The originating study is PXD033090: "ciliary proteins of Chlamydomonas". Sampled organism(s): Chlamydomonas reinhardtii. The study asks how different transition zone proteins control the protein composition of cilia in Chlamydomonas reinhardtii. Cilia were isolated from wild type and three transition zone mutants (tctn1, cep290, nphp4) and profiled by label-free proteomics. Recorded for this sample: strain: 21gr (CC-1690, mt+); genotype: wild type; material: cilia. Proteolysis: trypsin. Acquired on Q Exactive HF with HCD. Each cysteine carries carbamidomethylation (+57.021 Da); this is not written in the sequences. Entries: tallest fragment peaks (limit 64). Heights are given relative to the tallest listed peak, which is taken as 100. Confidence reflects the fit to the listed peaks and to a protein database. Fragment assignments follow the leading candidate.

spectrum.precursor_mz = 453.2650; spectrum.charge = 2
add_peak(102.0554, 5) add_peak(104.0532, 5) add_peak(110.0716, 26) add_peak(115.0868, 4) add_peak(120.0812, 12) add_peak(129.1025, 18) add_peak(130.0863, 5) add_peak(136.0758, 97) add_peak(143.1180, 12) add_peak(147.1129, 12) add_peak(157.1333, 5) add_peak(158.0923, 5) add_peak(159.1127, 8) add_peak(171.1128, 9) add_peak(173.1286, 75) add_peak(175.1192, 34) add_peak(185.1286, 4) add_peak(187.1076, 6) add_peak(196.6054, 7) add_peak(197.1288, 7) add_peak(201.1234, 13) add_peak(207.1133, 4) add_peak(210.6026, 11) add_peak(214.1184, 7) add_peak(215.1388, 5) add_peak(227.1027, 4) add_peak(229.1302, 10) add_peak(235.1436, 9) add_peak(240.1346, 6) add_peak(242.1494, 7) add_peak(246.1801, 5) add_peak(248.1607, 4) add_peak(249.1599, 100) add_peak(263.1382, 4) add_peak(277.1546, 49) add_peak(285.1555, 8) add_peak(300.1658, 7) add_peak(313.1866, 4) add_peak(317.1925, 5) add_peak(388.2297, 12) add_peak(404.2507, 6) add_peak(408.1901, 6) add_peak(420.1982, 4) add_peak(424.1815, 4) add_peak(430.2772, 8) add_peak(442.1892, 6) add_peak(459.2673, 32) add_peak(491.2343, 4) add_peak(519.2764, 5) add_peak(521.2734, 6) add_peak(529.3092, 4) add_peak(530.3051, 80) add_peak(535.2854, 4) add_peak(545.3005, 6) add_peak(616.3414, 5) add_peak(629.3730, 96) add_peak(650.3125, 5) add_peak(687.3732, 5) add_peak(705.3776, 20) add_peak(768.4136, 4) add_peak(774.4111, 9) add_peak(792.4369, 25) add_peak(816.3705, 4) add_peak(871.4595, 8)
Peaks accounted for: 175.12: y1, 317.19: y3, 388.23: y4, 459.27: y5, 530.31: y6, 629.37: y7, 792.44: y8, 277.15: b2, 158.09: y1-NH3, 229.13: y2-NH3, 300.17: y3-NH3, 249.16: a2, 143.12: int. VA-CO, 171.11: int. VA, 214.12: int. AAA, 235.14: int. YV-CO, 242.15: int. VAA, 263.14: int. YV, 285.16: int. AAAA, 313.19: int. VAAA, 136.08: Y immonium
Ranked matches: {"IYVAAAAAR": 0.99}
Mods: none
Molecular formula: C41H68N12O11
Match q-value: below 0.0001
Order not shown by the fragments: none